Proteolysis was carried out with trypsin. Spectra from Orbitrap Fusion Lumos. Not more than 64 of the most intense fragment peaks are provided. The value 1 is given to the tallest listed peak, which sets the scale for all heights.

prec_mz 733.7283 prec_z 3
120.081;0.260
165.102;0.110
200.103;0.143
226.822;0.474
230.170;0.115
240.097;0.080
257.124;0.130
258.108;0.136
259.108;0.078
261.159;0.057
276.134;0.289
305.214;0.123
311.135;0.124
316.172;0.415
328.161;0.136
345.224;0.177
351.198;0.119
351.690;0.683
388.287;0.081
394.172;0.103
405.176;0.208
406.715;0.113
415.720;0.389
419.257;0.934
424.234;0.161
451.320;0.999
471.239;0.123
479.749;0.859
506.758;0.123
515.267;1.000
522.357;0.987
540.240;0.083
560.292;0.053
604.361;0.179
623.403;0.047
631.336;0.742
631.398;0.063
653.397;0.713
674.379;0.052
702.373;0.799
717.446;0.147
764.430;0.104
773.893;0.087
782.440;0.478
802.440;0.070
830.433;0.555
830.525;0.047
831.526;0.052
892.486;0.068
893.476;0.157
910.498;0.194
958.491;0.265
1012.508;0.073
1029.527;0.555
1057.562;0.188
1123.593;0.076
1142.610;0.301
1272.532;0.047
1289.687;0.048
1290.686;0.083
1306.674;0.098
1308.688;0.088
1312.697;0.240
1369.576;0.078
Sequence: [TMTpro]-NPDAQQAIFQEMAK[TMTpro] [99%]
Mods: a TMTpro tag on the N-terminus and a TMTpro tag on K14
Elemental formula: C84[13C]14H157N21[15N]4O29S
Calculated monoisotopic mass: 2198.1651 Da
Precursor mass error: -0.9 ppm
Share of listed intensity explained: 60%
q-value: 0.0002
Precursor neutral mass: 2198.163 Da
Annotated peaks: F immonium 120.081, internal AQ 200.103, internal QE-18 240.097, internal QQ 257.124, internal QE 258.108, internal IF 261.159, internal FQ 276.134, whole tag 305.214, internal AQQ 328.161, internal FQE 405.176, b1 419.257, y1 451.320, y2 522.357, internal PDAQQ 540.240, b3 631.336, y3 653.397, a4 674.379, b4 702.373, y4-18 764.430, y4 782.440, a5 802.440, b5 830.433, y5-18 892.486, y5-17 893.476, y5 910.498, b6 958.491, b7-17 1012.508, b7 1029.527, y6 1057.562, b8 1142.610, b9 1289.687